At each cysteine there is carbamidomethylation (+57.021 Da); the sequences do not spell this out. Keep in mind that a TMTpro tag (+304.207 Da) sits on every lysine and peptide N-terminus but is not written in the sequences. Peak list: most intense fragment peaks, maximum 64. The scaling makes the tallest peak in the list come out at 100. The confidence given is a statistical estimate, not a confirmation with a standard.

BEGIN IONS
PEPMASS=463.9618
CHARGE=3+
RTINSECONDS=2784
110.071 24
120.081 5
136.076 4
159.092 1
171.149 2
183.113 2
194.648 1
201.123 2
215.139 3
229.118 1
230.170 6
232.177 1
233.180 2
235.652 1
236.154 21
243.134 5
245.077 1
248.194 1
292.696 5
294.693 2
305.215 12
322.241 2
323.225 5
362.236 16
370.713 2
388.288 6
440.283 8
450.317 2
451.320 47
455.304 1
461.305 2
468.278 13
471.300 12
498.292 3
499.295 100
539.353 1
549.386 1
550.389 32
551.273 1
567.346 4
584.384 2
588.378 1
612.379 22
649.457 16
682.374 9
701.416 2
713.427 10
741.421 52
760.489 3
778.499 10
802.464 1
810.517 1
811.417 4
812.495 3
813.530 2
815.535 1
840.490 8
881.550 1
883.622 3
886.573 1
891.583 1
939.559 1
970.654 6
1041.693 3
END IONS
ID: GHLEVVK - low / GHIEVVK - low
These differ only by I and L, which have the same mass.
Fragment ions (first sequence): 110.071 is Imm-H; 201.123 is int EV-CO; 215.139 is int LE-CO; 229.118 is int EV; 243.134 is int LE; 305.215 is tag ion; 362.236 is b1; 451.320 is y1; 471.300 is a2; 499.295 is b2; 550.389 is y2; 584.384 is a3; 612.379 is b3; 649.457 is y3; 713.427 is a4; 741.421 is b4; 760.489 is y4-H2O; 778.499 is y4; 812.495 is a5; 840.490 is b5; 891.583 is y5; 939.559 is b6

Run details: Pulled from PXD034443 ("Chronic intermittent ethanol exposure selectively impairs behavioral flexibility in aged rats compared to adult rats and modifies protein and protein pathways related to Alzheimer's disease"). Origin (species): Rattus norvegicus. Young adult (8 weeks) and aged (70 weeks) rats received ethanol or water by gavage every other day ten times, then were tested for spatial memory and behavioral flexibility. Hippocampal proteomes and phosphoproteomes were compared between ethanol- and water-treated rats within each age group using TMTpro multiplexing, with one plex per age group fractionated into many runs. Experimental condition: material: hippocampus; time: young adult (8 weeks old at start); tmt mix: ethanol gavage and water gavage rats; fraction: 5. Proteolysis was carried out with trypsin. Acquisition was done on Q Exactive HF.